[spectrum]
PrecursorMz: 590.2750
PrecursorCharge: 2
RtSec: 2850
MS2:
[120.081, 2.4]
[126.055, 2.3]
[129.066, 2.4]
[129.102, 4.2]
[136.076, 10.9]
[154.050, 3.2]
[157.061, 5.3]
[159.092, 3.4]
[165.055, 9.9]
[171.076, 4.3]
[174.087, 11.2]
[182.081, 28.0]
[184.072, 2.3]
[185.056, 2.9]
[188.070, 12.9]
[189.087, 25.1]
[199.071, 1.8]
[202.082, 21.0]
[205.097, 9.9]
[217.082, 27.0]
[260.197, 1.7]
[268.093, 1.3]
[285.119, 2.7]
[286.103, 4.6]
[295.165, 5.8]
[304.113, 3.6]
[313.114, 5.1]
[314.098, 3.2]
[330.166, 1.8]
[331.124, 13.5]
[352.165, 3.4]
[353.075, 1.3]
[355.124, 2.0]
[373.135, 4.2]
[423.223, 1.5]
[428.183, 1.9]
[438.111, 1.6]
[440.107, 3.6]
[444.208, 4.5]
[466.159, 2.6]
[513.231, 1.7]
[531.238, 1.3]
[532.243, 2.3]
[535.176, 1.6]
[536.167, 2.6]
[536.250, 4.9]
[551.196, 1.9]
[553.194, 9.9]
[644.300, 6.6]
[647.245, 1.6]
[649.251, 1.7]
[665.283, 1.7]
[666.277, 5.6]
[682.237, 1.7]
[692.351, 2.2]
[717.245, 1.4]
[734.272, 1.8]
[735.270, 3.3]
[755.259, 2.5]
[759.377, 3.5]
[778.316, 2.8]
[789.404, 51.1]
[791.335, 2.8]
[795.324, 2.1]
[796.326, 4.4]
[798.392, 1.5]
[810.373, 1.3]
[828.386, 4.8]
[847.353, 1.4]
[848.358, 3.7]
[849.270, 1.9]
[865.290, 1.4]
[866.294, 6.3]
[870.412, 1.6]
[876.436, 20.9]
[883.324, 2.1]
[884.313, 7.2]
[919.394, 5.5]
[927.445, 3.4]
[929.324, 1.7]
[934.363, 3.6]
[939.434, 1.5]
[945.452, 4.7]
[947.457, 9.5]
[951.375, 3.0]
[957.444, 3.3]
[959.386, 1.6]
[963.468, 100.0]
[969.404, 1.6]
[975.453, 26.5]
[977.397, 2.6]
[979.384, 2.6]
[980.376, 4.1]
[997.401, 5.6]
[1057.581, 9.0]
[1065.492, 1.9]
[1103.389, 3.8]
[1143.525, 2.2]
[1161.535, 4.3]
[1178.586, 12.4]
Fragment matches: y1 +W = 205.097; y2 +F = 352.165; y4 +PS = 536.250; y5 +R = 692.351; y6 +P = 789.404; y7 +S = 876.436; y8 +S = 963.468; b2 +SE = 217.082; b3 +S = 304.113; b6 +SPR = 644.300; b8 +PS = 828.386; b9 +F = 975.453; y8-H2O = 945.452; b2-H2O = 199.071; b3-H2O = 286.103; b4-H2O = 373.135; b8-H2O = 810.373; b9-H2O = 957.444; a2 = 189.087; a9 = 947.457; imm(F) = 120.081; imm(W) = 159.092
Suggested sequence: SESSPRPSFW, 99%
Formula: C53H74N14O17; Precursor mass error: -0.2 ppm; From protein: Zinc finger C3H1 domain-containing protein (ZFC3H1, O60293); Location: 125-134; Protein's organism: Homo sapiens; Neutral mass: 1178.535 Da

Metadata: The sample analysed here came from Homo sapiens. Conditions of this sample: strain: C8166; material: T cell line cells; treatment: uninfected; extract: HLA class I-bound peptides (W6/32 immunoprecipitation). The experiment did not involve protease digestion of the sample. Data acquired on Orbitrap Fusion Lumos.